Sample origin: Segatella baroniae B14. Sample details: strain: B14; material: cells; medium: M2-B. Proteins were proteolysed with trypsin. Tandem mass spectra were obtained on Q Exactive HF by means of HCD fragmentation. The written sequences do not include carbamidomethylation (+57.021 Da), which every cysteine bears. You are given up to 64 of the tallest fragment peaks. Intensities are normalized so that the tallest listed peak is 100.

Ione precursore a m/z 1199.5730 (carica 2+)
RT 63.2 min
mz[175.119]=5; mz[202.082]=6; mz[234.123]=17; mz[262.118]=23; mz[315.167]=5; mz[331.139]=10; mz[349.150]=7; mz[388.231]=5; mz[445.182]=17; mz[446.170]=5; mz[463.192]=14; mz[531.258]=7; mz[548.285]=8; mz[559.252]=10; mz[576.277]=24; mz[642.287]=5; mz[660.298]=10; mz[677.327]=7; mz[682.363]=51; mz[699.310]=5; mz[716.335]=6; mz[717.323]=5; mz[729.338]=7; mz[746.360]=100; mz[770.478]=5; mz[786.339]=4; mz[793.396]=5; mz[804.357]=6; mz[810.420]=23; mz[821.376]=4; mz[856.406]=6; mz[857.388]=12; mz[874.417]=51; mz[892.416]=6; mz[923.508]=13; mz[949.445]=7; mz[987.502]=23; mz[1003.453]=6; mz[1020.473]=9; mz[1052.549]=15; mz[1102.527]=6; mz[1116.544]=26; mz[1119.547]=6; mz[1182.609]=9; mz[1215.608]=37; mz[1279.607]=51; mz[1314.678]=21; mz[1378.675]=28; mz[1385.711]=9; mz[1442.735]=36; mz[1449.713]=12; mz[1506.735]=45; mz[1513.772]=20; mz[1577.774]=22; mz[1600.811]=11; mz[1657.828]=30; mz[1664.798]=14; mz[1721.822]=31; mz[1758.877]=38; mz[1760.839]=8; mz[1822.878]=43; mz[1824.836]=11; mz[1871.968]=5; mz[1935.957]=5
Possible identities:
  NFSNITGSAGAVYEIQPNM[Oxidation]NVR [firm, 99%]
Matched intensity: 93%
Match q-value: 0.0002
Identified fragments: y1+ (175.119), internal SN (202.082), a2+ (234.123), b2+ (262.118), internal SNI (315.167), b3-H2O+ (331.139), b3+ (349.150), y3+ (388.231), b4-H2O+ (445.182), b4-NH3+ (446.170), b4+ (463.192), a5+ (548.285), b5-NH3+ (559.252), b5+ (576.277), b6-NH3+ (660.298), b6+ (677.327), y6-CH4SO+ (682.363), b7-H2O+ (716.335), b7-NH3+ (717.323), y6-NH3+ (729.338), y6+ (746.360), b8-NH3+ (804.357), y7-CH4SO+ (810.420), b8+ (821.376), y7-NH3+ (857.388), y7+ (874.417), b9+ (892.416), y8-CH4SO+ (923.508), y8+ (987.502), b11-NH3+ (1003.453), b11+ (1020.473), y9-CH4SO+ (1052.549), y9+ (1116.544), b12+ (1119.547), y10-CH4SO+ (1215.608), y10+ (1279.607), y11-CH4SO+ (1314.678), y11+ (1378.675), y12-CH4SO+ (1385.711), y13-CH4SO+ (1442.735), y12+ (1449.713), y13+ (1506.735), y14-CH4SO+ (1513.772), y14+ (1577.774), y15-CH4SO+ (1600.811), y16-CH4SO+ (1657.828), y15+ (1664.798), y16+ (1721.822), y17-CH4SO+ (1758.877), y17+ (1822.878), y18-CH4SO+ (1871.968), y18+ (1935.957)